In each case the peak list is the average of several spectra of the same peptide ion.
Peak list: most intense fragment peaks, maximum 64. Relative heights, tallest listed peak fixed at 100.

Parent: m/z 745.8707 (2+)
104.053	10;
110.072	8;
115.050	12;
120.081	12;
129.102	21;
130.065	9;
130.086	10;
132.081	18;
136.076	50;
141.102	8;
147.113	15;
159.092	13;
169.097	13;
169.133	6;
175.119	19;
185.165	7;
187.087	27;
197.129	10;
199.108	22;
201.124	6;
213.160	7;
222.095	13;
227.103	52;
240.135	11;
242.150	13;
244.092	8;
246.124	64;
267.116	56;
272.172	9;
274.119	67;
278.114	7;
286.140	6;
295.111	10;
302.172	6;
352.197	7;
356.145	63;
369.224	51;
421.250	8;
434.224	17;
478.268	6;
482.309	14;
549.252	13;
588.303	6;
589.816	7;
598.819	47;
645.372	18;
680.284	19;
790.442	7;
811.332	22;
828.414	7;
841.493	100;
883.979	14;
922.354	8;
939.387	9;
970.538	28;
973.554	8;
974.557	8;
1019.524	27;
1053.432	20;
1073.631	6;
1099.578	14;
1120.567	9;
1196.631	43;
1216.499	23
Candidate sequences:
* APAMTPLMLDTSSR | highly likely
Monoisotopic mass: 1489.7269 Da
Cleavages seen: 5 of 13
Residues whose order the peaks leave open: A1-P2, P6-S13
Peak identities: 104.053 (imm M); 141.102 (a2); 169.097 (b2); 175.119 (y1); 240.135 (b3); 1019.524 (y9); 1120.567 (y10)
Looks chimeric with: MYPEEPVYLPPR, 2+, precursor 745.87. Ions: 272.172 (y2); 295.111 (b2); 369.224 (y3); 482.309 (y4); 645.372 (y5); 841.493 (y7); 970.538 (y8); 1099.578 (y9); 1196.631 (y10)

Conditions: Species of origin: Escherichia coli. Tandem mass spectra were obtained by HCD.